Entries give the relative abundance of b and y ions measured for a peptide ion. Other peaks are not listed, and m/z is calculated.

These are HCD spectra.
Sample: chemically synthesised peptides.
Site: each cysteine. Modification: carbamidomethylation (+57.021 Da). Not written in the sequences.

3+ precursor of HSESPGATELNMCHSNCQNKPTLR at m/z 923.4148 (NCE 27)
[1164.536, 100] = y20++
[225.098, 76] = b2
[1316.089, 58] = y23++
[441.173, 47] = b4
[1208.052, 47] = y21++
[1272.573, 47] = y22++
[486.303, 38] = y4
[354.141, 22] = b3
[1141.970, 16] = b20++
[175.119, 13] = y1
[936.935, 13] = y15++
[1116.009, 13] = y19++
[1217.606, 13] = y10
[666.284, 11] = b7
[677.836, 11] = y11++
[823.371, 11] = y13++
[1051.980, 11] = y17++
[609.306, 9] = y10++
[880.393, 9] = y14++
[1077.923, 9] = b19++
[614.398, 7] = y5
[728.441, 7] = y6
[776.319, 7] = b14++
[819.835, 7] = b15++
[1001.456, 7] = y16++
[1297.563, 7] = b23++
[767.332, 4] = b8
[876.857, 4] = b16++
[896.374, 4] = b9
[1016.531, 4] = y8
[1130.573, 4] = y9
[1254.542, 4] = b12
[1354.664, 4] = y11
[1414.573, 4] = b13
[1514.695, 4] = y12

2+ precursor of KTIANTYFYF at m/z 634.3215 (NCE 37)
[166.086, 100] = y1
[329.150, 54] = y2
[629.362, 33] = b6
[792.425, 32] = b7
[939.493, 21] = b8
[528.314, 10] = b5
[414.271, 8] = b4
[230.150, 5] = b2
[343.234, 5] = b3
[315.184, 3] = b6++
[1102.557, 2] = b9

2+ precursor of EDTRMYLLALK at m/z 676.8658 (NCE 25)
[554.831, 100] = y9++
[1093.535, 16] = b9
[147.113, 13] = y1
[260.197, 12] = y2
[1206.619, 11] = b10
[331.234, 7] = y3
[547.271, 7] = b9++
[1022.498, 7] = b8
[511.752, 5] = b8++
[909.413, 5] = b7
[444.318, 3] = y4
[612.344, 3] = y10++
[455.210, 2] = b7++
[603.813, 1] = b10++
[796.329, 1] = b6

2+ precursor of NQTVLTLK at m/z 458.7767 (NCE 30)
[674.445, 100] = y6
[361.245, 81] = y3
[474.329, 66] = y4
[147.113, 54] = y1
[243.109, 52] = b2
[573.397, 52] = y5
[260.197, 49] = y2
[344.156, 9] = b3
[802.503, 3] = y7

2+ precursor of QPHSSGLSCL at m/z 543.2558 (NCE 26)
[292.133, 100] = y2
[794.379, 59] = b8
[707.347, 50] = b7
[132.102, 38] = y1
[379.165, 35] = y3
[954.410, 27] = b9
[397.693, 17] = b8++
[354.177, 11] = b7++
[477.709, 10] = b9++
[594.263, 8] = b6
[860.393, 4] = y8
[226.119, 3] = b2
[363.178, 3] = b3
[450.210, 3] = b4
[492.249, 3] = y4
[723.334, 3] = y7

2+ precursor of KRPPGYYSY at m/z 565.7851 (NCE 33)
[269.113, 100] = y2
[182.081, 97] = y1
[699.394, 86] = b6
[862.457, 75] = b7
[846.367, 53] = y7
[285.203, 35] = b2
[475.248, 35] = b8++
[431.732, 27] = b7++
[949.489, 23] = b8
[350.200, 17] = b6++
[536.330, 16] = b5
[1002.468, 13] = y8
[432.177, 6] = y3
[749.314, 4] = y6

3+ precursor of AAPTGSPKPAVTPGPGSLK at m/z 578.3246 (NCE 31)
[655.377, 100] = y7
[328.192, 44] = y7++
[747.420, 44] = y16++
[795.946, 42] = y17++
[1023.583, 30] = y11
[696.896, 28] = y15++
[756.425, 24] = y8
[558.325, 15] = y6
[512.295, 13] = y11++
[378.716, 11] = y8++
[143.081, 10] = b2
[501.303, 10] = y5
[624.869, 9] = y13++
[855.493, 7] = y9
[926.531, 5] = y10
[147.113, 4] = y1
[576.343, 4] = y12++
[668.385, 4] = y14++
[260.197, 3] = y2
[251.155, 2] = y5++
[347.229, 2] = y3
[977.541, 2] = b11
[1078.589, 2] = b12
[1248.731, 2] = y13
[341.182, 1] = b4
[485.235, 1] = b6
[831.465, 1] = y18++
[878.473, 1] = b10
[1151.678, 1] = y12

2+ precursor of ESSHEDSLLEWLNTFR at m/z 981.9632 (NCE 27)
[965.484, 100] = y7
[836.441, 95] = y6
[1078.568, 80] = y8
[537.278, 60] = y4
[830.410, 60] = y13++
[1393.711, 60] = y11
[570.215, 55] = b5
[650.362, 50] = y5
[1522.754, 50] = y12
[441.173, 45] = b4
[685.242, 40] = b6
[873.926, 40] = y14++
[998.443, 40] = b9
[1127.485, 40] = b10
[1278.684, 40] = y10
[885.358, 35] = b8
[423.235, 25] = y3
[772.274, 25] = b7
[1191.652, 25] = y9
[175.119, 20] = y1
[917.442, 20] = y15++
[322.187, 15] = y2
[1313.564, 15] = b11
[1426.649, 15] = b12

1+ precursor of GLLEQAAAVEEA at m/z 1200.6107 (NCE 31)
[754.409, 100] = b8
[683.372, 69] = b7
[612.335, 63] = b6
[413.239, 46] = b4
[284.197, 43] = b3
[853.478, 35] = b9
[541.298, 17] = b5
[982.520, 14] = b10
[171.113, 12] = b2
[348.140, 10] = y3

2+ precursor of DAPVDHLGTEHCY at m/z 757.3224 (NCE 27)
[664.290, 100] = y11++
[342.112, 27] = y2
[699.809, 27] = y12++
[766.282, 20] = y6
[666.786, 17] = b12++
[479.171, 12] = y3
[879.367, 11] = y7
[1016.425, 11] = y8
[1131.452, 11] = y9
[586.770, 10] = b11++
[284.124, 8] = b3
[635.278, 8] = b6
[566.230, 7] = y9++
[1035.474, 7] = b10
[1172.533, 7] = b11
[508.716, 5] = y8++
[187.071, 3] = b2
[709.261, 3] = y5
[805.384, 3] = b8
[1230.521, 3] = y10
[1327.574, 3] = y11
[383.193, 2] = b4
[498.219, 2] = b5
[608.213, 2] = y4
[615.764, 2] = y10++
[906.432, 2] = b9

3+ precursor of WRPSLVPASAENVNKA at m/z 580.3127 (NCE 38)
[640.357, 100] = b5
[739.425, 85] = b6
[832.416, 21] = y8
[332.193, 18] = y3
[343.188, 18] = b2
[527.273, 18] = b4
[1000.506, 15] = y10
[218.150, 14] = y2
[903.453, 13] = y9
[500.757, 11] = y10++
[545.304, 10] = y5
[674.347, 9] = y6
[745.384, 7] = y7
[370.216, 5] = b6++
[431.261, 5] = y4
[320.682, 4] = b5++
[418.742, 4] = b7++
[907.515, 4] = b8
[994.547, 1] = b9
[1065.584, 1] = b10

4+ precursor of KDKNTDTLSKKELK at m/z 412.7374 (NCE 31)
[147.113, 100] = y1
[473.800, 100] = y8++
[260.197, 89] = y2
[507.282, 78] = y13+++
[517.334, 67] = y4
[732.461, 56] = y6
[501.279, 50] = b13+++
[531.314, 50] = y9++
[366.734, 39] = y6++
[389.239, 39] = y3
[423.276, 39] = y7++
[244.129, 33] = b2
[581.838, 33] = y10++
[638.859, 33] = y11++
[259.171, 22] = y4++
[372.224, 22] = b3
[468.940, 22] = y12+++
[351.674, 17] = b6++
[630.351, 17] = b11++
[323.218, 11] = y5++
[388.227, 11] = y10+++
[645.429, 11] = y5
[316.203, 6] = y8+++
[694.873, 6] = b12++
[845.545, 6] = y7

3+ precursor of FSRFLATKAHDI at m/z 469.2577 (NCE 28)
[637.836, 100] = b11++
[580.322, 86] = b10++
[629.849, 57] = y11++
[684.367, 50] = y6
[247.129, 36] = y2
[651.361, 36] = b5
[722.398, 36] = b6
[342.687, 29] = y6++
[455.225, 29] = y4
[583.320, 29] = y5
[755.405, 29] = y7
[132.102, 21] = y1
[384.188, 21] = y3
[378.206, 14] = y7++
[538.277, 14] = b4
[823.446, 14] = b7
[292.164, 7] = y5++
[326.184, 7] = b5++
[391.209, 7] = b3

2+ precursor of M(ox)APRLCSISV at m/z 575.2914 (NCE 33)
[205.118, 100] = y2
[832.380, 81] = b7
[945.464, 51] = b8
[931.503, 34] = y8
[118.086, 29] = y1
[219.080, 20] = b2
[745.348, 17] = b6
[1032.496, 13] = b9
[373.178, 8] = b6++
[416.694, 8] = b7++
[516.752, 7] = b9++
[585.318, 5] = b5